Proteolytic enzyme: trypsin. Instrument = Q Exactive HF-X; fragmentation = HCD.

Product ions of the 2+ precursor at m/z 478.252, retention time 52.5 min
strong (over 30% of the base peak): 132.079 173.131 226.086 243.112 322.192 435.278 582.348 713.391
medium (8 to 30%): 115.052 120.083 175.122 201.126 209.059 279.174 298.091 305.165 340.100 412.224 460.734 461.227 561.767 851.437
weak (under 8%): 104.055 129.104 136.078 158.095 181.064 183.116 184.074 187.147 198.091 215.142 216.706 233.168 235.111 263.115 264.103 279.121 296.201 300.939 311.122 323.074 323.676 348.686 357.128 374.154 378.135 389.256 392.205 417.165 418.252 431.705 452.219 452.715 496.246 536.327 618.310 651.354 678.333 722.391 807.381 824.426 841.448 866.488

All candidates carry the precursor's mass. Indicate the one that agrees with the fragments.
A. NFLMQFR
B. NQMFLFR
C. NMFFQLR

Answer: B
Counting the matched b and y ions gives 3 for A, 8 for B and 2 for C.

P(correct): 99%
Peak assignments: 175.12 y1, 322.19 y2, 435.28 y3, 582.35 y4, 713.39 y5, 841.45 y6, 243.11 b2, 374.15 b3, 158.10 y1-NH3, 305.17 y2-NH3, 418.25 y3-NH3, 348.69 y5-NH3 2+, 824.43 y6-NH3, 226.09 b2-NH3, 357.13 b3-NH3, 279.12 internal MF, 392.21 internal MFL, 104.06 imm M, 120.08 imm F